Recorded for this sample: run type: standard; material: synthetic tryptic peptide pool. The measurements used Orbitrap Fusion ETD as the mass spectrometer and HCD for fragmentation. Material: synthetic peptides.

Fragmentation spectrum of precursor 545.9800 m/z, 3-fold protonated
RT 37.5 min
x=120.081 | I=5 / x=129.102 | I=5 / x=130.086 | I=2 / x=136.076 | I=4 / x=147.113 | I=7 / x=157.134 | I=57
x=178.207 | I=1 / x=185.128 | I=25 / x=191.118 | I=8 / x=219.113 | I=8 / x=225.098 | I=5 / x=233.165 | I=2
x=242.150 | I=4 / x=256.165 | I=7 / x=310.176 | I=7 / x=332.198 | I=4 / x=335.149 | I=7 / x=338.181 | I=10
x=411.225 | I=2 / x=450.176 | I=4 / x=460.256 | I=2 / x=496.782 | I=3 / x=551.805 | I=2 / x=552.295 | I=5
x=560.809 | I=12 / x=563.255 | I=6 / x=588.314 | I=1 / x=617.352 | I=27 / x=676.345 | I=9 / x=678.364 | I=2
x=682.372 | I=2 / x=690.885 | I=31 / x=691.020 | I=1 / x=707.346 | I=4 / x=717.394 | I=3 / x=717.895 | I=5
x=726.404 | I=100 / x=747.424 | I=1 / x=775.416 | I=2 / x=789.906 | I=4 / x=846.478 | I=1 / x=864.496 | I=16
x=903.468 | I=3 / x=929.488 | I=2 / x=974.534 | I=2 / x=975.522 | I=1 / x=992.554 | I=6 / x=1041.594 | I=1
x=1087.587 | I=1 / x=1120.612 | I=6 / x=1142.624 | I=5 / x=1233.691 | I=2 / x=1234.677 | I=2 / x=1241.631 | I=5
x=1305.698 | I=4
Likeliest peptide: AIAFLQQPRSLTYK, very strong, 99%
PTMs: none
Elemental formula: C76H122N20O20
Precursor mass error: +2.3 ppm
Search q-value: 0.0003
Precursor neutral mass: 1634.918 Da
Residues whose order the peaks leave open: A1-I2, P8-L11
Fragment assignments: 726.404 = y12++ | 157.134 = a2 | 690.885 = y11++ | 617.352 = y10++ | 185.128 = b2 | 864.496 = y7 | 560.809 = y9++ | 219.113 = internal AF | 191.118 = internal AF-CO | 256.165 = b3 | 310.176 = y2 | 147.113 = y1 | 992.554 = y8 | 1120.612 = y9 | 120.081 = immonium F | 552.295 = y9-NH3++ | 717.895 = y12-NH3++ | 129.102 = y1-H2O | 136.076 = immonium Y | 242.150 = internal LQ | 332.198 = internal IAF | 496.782 = y8++ | 717.394 = y12-H2O++ | 411.225 = y3 | 130.086 = y1-NH3 | 682.372 = y11-NH3++ | 551.805 = y9-H2O++ | 460.256 = internal AFLQ | 1233.691 = y10 | 1234.677 = y10 iso1 | 974.534 = y8-H2O | 975.522 = y8-NH3 | 846.478 = y7-H2O